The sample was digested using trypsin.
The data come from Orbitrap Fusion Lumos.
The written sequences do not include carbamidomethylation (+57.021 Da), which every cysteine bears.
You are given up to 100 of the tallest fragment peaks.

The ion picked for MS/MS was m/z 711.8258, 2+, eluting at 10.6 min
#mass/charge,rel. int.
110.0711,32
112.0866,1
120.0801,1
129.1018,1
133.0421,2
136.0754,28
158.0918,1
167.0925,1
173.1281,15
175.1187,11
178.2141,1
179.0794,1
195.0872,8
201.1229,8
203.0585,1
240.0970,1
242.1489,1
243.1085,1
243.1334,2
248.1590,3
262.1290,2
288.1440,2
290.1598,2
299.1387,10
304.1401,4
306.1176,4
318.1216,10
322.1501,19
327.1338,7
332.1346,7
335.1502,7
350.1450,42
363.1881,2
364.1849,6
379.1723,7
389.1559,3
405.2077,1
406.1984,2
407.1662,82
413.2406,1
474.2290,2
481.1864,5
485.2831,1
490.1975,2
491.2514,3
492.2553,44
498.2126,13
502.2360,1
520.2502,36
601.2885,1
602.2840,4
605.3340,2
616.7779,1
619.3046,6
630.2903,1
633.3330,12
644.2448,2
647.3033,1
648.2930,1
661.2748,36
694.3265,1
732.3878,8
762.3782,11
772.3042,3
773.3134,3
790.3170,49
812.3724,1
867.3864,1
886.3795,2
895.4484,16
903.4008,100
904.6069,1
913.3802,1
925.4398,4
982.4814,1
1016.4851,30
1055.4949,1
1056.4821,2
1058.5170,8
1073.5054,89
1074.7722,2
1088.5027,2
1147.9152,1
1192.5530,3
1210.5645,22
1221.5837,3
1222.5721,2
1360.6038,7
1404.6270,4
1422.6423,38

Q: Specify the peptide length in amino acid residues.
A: 11 residues in total.

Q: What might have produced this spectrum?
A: [Gln->pyro-Glu]-QTHGILEYYCR
Match probability: 99%

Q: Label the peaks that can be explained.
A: 175.1187: y1, 335.1502: y2, 498.2126: y3, 661.2748: y4, 790.3170: y5, 903.4008: y6, 1016.4851: y7, 1073.5054: y8, 1210.5645: y9, 350.1450: b3, 407.1662: b4, 520.2502: b5, 633.3330: b6, 762.3782: b7, 925.4398: b8, 1088.5027: b9, 158.0918: y1-NH3, 318.1216: y2-NH3, 481.1864: y3-NH3, 644.2448: y4-NH3, 772.3042: y5-H2O, 886.3795: y6-NH3, 1055.4949: y8-H2O, 1056.4821: y8-NH3, 1192.5530: y9-H2O, 647.3033: y10-H2O++, 332.1346: b3-H2O, 389.1559: b4-H2O, 502.2360: b5-H2O, 322.1501: a3, 379.1723: a4, 492.2553: a5, 1422.6423: prec, 167.0925: HG-CO internal, 195.0872: HG internal, 243.1334: LE internal, 299.1387: YY-CO internal, 327.1338: YY internal, 406.1984: LEY internal, 413.2406: GILE internal, 110.0711: imm H, 112.0866: imm R-NH3, 133.0421: imm C(cam), 136.0754: imm Y

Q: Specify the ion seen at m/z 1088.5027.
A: It is b9 at m/z 1088.5027: the first 9 residues (QTHGILEYY), charge 1+.